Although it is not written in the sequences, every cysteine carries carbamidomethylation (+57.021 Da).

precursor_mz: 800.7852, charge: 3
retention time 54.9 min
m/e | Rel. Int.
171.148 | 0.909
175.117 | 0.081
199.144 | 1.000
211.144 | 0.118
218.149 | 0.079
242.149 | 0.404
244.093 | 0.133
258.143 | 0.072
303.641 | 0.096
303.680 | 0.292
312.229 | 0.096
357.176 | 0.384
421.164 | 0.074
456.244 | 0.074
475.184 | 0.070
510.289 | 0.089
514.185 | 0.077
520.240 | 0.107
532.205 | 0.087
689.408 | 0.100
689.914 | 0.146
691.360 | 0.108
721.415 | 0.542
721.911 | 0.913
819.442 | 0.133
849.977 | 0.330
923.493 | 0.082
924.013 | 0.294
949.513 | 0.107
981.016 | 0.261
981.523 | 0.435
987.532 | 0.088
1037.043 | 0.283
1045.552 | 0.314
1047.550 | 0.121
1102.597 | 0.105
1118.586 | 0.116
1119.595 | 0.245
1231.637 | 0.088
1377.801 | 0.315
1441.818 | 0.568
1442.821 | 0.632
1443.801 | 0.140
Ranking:
1) VVLQDFTGVPLLADIAAM[+15.9949]RGVAK [0.90]
PTMs: oxidation on M18
Formula: C108H182N28O31S
Theoretical neutral mass: 2399.3247 Da
Error: +3.8 ppm
Matched intensity: 66%
Bond coverage: 10 of 22
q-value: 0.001
Precursor neutral mass: 2399.334 Da
Ion assignments: 218.149 [y2], 819.442 [y8], 1047.550 [y10], 1118.586 [y11], 1441.818 [y14], 721.415 [y14^2], 849.977 [y17^2], 923.493 [y18^2], 981.016 [y19^2], 199.144 [b2], 312.229 [b3], 689.408 [y14-64^2], 171.148 [a2], 258.143 [int TGV], 357.176 [int LQD], 456.244 [int VLQD], 510.289 [int PLLAD], 689.914 [y14-64^2+i], 721.911 [y14^2+i], 981.523 [y19^2+i], 1442.821 [y14+i]

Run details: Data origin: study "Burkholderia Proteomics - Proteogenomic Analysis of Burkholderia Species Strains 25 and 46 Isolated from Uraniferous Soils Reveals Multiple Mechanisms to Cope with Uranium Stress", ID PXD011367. The sample was sourced from Burkholderia sp. H5.7(2011). Conditions of this sample: strain: SRS-46; genome: SAMN08567954; material: cells; treatment: uranyl nitrate; dose: 1000 µM uranium; time: 1 day; medium: 4 M medium with 0.04% yeast extract. Digestion protease: trypsin. Acquisition instrument: Q Exactive.